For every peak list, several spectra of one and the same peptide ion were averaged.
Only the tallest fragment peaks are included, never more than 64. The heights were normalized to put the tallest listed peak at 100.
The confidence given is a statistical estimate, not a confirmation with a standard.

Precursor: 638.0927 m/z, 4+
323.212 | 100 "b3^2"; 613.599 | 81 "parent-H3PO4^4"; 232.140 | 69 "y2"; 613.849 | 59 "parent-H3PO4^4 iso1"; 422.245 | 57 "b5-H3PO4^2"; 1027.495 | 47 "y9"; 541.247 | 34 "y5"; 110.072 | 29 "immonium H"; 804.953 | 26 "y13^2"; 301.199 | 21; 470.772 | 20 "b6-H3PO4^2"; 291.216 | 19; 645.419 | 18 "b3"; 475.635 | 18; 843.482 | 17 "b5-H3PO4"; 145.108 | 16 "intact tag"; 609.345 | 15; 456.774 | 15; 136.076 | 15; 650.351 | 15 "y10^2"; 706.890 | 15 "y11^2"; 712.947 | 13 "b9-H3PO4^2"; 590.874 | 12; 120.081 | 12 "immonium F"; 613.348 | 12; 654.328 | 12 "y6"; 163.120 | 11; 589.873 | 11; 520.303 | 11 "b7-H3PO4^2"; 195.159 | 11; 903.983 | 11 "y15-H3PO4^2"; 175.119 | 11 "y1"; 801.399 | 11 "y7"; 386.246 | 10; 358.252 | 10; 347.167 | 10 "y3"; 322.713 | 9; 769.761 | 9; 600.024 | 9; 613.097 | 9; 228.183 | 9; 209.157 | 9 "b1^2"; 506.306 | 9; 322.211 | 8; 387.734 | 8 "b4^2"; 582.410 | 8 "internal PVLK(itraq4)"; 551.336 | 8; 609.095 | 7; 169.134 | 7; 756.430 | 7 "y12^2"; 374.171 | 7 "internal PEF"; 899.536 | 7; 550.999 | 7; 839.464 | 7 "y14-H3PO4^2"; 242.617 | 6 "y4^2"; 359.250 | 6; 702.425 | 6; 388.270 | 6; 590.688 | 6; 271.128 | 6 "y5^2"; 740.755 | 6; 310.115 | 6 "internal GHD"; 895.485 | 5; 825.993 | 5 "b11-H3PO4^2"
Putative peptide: (itraq4)-K(itraq4)LDES(ph)PVLK(itraq4)PEFIGHDGR
Certainty: secure
Molecular formula: C103[13C]9H182N28[15N]3O34P
Share of listed intensity explained: 71%

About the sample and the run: This one is from Mus musculus. Note that fragmentation was by HCD.